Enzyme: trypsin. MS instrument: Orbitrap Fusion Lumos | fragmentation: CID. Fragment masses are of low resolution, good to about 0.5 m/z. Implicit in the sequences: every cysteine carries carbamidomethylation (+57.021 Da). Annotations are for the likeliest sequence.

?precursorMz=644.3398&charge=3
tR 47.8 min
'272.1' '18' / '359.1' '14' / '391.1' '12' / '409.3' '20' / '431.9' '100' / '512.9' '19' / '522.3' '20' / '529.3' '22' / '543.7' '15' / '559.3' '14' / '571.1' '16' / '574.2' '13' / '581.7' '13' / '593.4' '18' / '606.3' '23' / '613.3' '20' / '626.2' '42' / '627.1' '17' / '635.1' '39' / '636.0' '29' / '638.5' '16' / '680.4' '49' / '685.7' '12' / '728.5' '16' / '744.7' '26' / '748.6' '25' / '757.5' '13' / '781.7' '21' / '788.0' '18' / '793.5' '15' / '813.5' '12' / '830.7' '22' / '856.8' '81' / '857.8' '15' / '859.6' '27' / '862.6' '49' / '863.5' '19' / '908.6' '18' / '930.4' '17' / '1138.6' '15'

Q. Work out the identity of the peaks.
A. [(272.1, "y(2) +PR"), (409.3, "y(3) +H"), (522.3, "y(4) +L"), (593.4, "y(5) +A"), (680.4, "y(6) +S"), (793.5, "y(7) +I"), (908.6, "y(8) +D"), (1138.6, "b(9)"), (626.2, "b(10)²⁺ +I"), (830.7, "b(14)²⁺"), (638.5, "precursor-H2O³⁺")]

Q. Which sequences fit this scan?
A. NRLNSYFQDISALHPR (0.90)

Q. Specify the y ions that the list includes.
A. y2, y3, y4, y5, y6, y7 and y8.